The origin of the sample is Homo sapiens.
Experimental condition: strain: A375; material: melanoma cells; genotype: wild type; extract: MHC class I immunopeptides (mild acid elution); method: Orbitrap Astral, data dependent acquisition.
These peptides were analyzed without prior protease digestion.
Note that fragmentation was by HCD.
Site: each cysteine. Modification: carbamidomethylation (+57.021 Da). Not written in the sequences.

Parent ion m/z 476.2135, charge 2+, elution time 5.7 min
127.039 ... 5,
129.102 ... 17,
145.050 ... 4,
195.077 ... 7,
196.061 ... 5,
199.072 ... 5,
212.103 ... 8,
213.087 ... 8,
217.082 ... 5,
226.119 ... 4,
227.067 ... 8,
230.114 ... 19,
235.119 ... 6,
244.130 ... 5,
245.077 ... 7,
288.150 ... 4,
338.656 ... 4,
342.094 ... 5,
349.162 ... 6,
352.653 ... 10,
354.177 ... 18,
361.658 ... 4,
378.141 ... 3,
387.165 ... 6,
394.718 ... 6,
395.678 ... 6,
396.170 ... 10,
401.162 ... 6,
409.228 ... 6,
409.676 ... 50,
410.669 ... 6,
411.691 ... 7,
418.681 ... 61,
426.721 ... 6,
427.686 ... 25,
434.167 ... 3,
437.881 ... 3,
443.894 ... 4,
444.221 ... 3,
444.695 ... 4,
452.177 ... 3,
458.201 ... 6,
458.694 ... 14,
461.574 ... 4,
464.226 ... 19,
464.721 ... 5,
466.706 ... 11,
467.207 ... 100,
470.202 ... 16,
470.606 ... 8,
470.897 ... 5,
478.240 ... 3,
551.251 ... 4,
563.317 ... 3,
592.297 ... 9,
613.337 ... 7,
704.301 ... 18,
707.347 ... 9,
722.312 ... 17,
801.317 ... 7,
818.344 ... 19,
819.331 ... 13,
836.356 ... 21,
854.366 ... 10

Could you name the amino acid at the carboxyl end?
That is proline (P).

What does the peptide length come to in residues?
8 residues.

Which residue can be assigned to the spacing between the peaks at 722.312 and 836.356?
The distance between the peaks is 114.044, which fits the residue mass of asparagine (N), 114.043.

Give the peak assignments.
230.11 → y2
464.23 → y4
707.35 → y6
354.18 → y6²⁺
411.69 → y7²⁺
245.08 → b2
722.31 → b6
361.66 → b6²⁺
836.36 → b7
418.68 → b7²⁺
212.10 → y2-H2O
213.09 → y2-NH3
349.16 → y3-H2O
288.15 → y5-NH3²⁺
227.07 → b2-H2O
342.09 → b3-H2O
704.30 → b6-H2O
352.65 → b6-H2O²⁺
818.34 → b7-H2O
819.33 → b7-NH3
409.68 → b7-H2O²⁺
217.08 → a2
467.21 → precursor-H2O²⁺
235.12 → internal PH
244.13 → internal DK
478.24 → internal DKPH

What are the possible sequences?
EDDKPHNP (0.99)

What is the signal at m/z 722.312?
m/z 722.312 = b6; the first 6 residues (EDDKPH), charge 1+.